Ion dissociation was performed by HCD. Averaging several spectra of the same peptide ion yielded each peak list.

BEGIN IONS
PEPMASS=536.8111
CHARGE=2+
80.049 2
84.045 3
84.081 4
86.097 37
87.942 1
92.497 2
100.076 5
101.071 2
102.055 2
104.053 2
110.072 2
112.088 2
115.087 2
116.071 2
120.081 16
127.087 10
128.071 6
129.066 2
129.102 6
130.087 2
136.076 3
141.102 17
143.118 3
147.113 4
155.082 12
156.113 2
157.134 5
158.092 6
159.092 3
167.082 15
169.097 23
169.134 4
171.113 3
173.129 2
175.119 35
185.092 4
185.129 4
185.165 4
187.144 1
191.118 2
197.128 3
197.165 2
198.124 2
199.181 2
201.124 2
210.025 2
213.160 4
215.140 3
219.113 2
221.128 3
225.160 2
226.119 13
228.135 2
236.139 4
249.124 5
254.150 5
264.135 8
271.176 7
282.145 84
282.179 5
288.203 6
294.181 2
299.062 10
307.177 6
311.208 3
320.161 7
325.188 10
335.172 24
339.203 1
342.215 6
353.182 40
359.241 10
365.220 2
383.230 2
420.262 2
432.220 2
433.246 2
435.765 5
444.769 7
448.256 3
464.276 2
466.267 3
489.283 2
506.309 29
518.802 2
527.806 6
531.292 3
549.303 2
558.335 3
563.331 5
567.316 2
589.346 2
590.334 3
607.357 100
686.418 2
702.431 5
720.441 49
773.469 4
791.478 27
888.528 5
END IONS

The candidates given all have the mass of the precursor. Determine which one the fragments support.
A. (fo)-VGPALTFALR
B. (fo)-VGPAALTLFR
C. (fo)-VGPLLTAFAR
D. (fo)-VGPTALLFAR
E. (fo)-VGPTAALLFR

Option A, (fo)-VGPALTFALR. Matched b and y ions: 15 for A, 9 for B, 8 for C, 9 for D and 7 for E.

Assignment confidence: 99%
Matched peaks: y1+ (175.119), y2+ (288.203), y3+ (359.241), y4+ (506.309), y5+ (607.357), y6+ (720.441), y7+ (791.478), y8+ (888.528), y8++ (444.769), b1+ (128.071), b2+ (185.092), b3+ (282.145), b4+ (353.182), b5+ (466.267), b6+ (567.316), y1-NH3+ (158.092), y2-NH3+ (271.176), y3-NH3+ (342.215), y4-NH3+ (489.283), y5-H2O+ (589.346), y5-NH3+ (590.334), y6-H2O+ (702.431), y7-H2O+ (773.469), y8-H2O++ (435.765), y9-H2O++ (464.276), b2-H2O+ (167.082), b3-H2O+ (264.135), b4-H2O+ (335.172), b5-H2O+ (448.256), b6-H2O+ (549.303), a1+ (100.076), a3+ (254.150), a4+ (325.188), parent-H2O++ (527.806), int. GP-CO (127.087), int. PA-CO (141.102), int. GP (155.082), int. AL-CO (157.134), int. PA (169.097), int. AL (185.129), int. LT-CO (187.144), int. FA-CO (191.118), int. LT-H2O (197.128), int. LT (215.140), int. FA (219.113), int. TF-CO (221.128), int. GPA (226.119), int. TF (249.124), int. PAL (282.179), int. TFA (320.161), int. GPAL (339.203), int. PALT (383.230), int. ALTF (433.246), imm. L/I (86.097), imm. R-NH3 (112.088), imm. F (120.081)